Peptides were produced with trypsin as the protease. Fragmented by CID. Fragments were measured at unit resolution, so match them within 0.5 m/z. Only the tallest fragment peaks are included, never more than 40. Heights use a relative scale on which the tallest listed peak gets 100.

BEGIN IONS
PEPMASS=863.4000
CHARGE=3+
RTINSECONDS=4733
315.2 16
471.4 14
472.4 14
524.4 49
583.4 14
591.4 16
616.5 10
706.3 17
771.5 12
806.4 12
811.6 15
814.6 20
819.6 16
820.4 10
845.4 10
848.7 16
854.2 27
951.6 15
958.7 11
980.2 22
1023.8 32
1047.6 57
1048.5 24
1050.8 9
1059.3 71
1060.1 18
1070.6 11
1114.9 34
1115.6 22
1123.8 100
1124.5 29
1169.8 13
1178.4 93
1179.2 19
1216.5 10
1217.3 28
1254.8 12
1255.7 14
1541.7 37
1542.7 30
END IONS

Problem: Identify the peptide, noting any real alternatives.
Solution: [Carbamidomethyl]-VWEASGHLNNFNDPMIDNKDSK
Estimated confidence: very likely

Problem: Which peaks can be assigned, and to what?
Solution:
a2	315.2
y9^2+	524.4
y5	591.4
y6	706.3
b13^2+	771.5
b7-18	806.4
y21^3+ or b14-17^2+	811.6
y7	819.6
y7 M+1	820.4
y16^2+	951.6
y17^2+	980.2
y18^2+	1023.8
y9	1047.6
y9 M+1	1048.5
y19^2+	1059.3
y20^2+	1123.8
b20^2+	1178.4
y21^2+	1216.5
b13	1541.7
b13 M+1	1542.7

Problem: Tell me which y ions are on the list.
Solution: y5, y6, y7, y9, y16, y17, y18, y19, y20 and y21.

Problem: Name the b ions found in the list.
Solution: b13 and b20.

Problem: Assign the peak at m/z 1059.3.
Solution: m/z 1059.3 is labelled y19^2+, which refers to the last 19 residues (ASGHLNNFNDPMIDNKDSK), charge 2+.

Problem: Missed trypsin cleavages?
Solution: The missed-cleavage count is 1, with no cut after K19.